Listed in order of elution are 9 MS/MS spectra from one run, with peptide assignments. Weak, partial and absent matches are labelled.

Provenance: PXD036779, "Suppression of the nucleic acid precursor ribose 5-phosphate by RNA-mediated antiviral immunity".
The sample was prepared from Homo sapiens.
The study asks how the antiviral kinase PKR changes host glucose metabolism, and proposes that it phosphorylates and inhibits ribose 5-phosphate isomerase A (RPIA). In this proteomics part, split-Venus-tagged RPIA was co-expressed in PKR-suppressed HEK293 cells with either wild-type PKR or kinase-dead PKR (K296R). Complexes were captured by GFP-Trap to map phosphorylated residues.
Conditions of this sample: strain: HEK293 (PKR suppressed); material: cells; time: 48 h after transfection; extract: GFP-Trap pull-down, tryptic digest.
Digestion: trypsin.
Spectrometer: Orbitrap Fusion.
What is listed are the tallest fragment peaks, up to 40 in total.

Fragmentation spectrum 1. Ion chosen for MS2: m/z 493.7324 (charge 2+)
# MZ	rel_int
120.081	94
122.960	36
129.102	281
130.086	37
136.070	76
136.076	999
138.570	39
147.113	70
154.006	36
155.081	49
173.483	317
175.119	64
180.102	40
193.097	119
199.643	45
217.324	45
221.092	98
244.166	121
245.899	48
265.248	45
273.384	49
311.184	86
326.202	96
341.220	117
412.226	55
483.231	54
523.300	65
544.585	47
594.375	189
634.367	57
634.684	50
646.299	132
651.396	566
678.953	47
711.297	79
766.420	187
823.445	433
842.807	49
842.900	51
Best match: none found

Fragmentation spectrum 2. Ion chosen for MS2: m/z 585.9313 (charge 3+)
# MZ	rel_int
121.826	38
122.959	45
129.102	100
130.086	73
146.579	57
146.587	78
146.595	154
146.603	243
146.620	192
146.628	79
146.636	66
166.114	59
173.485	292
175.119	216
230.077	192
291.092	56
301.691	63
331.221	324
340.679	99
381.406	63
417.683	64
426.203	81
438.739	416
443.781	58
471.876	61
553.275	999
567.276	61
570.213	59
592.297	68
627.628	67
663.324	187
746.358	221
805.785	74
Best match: not identified

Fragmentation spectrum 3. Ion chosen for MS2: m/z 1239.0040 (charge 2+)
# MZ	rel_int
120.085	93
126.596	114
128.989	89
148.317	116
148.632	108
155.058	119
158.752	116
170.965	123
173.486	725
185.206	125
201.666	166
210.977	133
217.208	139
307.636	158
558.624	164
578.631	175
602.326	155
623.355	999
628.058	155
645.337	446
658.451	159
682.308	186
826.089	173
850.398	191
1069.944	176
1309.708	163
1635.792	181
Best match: unknown

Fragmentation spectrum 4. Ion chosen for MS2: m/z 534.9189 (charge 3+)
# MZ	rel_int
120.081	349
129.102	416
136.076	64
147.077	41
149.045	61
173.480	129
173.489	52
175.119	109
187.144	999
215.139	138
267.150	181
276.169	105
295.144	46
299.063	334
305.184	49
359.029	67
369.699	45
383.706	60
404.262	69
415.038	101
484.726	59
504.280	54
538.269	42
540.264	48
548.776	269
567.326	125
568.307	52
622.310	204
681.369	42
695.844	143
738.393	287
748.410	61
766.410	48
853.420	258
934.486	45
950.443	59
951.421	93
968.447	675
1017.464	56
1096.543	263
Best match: SSNPSISDDSYFRK (about even, 60%); other (about even, 40%)
Ions assigned:
120.08: imm F
129.10: y_1-18
136.08: imm Y
147.08: a_2
1017.46: y_8
Further peaks fit a co-eluting peptide: TIFFKDDGNYKTR (3+), giving y_1 175.12, b_2 215.14, y_2 276.17, y_3 404.26, y_4 567.33, y_5 681.37, y_6 738.39, y_7 853.42, y_8 968.45, y_9 1096.54

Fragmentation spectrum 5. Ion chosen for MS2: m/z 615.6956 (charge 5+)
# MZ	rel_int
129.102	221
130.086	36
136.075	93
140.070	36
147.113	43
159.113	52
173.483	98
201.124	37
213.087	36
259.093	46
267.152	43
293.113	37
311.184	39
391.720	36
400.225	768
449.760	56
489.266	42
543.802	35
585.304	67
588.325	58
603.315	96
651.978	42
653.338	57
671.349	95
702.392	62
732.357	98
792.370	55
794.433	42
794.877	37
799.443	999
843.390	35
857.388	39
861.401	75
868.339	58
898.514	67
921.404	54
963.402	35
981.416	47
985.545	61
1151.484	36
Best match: ETVKYEEELDLHDEEETSVPGRPGSTK (highly likely, 90%)
Ions assigned:
129.10: y_1-18
130.09: y_1-17
136.08: imm Y
147.11: y_1
201.12: internal TV
213.09: b_2-18
259.09: internal EE
267.15: y_8(3+)
293.11: internal YE
311.18: internal PGR
400.23: y_8(2+)
449.76: y_9(2+)
489.27: y_5
543.80: y_11(2+)
603.32: b_5-18
651.98: y_18(3+)
702.39: y_7
732.36: b_6-18
792.37: b_13-18(2+)
794.88: y_15(2+)
799.44: y_8
857.39: b_14-17(2+)
861.40: b_7-18
898.51: y_9
921.40: b_15-18(2+)
985.55: y_10

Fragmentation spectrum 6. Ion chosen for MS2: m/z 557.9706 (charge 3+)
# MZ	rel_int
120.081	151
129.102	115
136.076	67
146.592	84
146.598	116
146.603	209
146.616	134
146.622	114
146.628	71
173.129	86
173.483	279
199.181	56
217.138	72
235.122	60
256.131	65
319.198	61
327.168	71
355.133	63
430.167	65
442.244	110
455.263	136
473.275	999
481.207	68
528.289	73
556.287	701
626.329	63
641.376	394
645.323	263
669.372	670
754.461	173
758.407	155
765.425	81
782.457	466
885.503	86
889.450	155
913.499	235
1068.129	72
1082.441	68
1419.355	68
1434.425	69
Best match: no peptide assigned

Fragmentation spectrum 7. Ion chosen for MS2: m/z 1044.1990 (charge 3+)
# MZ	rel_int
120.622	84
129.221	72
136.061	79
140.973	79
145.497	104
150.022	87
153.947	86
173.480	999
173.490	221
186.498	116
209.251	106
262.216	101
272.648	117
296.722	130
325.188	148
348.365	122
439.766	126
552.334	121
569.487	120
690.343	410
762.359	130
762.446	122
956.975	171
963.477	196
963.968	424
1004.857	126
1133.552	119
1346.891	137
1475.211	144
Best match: NPLLDLTALEDKPLDEGYGISSVPSASNSK (about even, 60%); other (about even, 40%)
Ions assigned:
325.19: b_3
690.34: y_7
963.48: y_10

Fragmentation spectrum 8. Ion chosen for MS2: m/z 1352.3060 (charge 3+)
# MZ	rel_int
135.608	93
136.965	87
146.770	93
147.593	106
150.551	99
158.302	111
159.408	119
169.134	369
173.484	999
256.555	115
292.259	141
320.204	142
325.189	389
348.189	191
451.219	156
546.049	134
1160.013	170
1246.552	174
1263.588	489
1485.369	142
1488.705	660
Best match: [-17.0265]-QEIPVQPTTSYSIQNLYSYENQPQPSDEC[+57.0215]TLLSNK (about even, 60%); other (about even, 40%)
Ions assigned:
325.19: internal PVQ
348.19: y_3
451.22: b_4
1246.55: y_11-17
1263.59: y_11
1488.71: y_13

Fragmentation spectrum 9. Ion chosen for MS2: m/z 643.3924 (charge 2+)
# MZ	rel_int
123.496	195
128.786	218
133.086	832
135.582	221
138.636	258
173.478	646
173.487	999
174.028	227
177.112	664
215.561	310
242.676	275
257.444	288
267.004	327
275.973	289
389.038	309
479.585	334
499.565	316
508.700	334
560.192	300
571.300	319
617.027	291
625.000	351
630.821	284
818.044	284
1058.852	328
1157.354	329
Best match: no confident match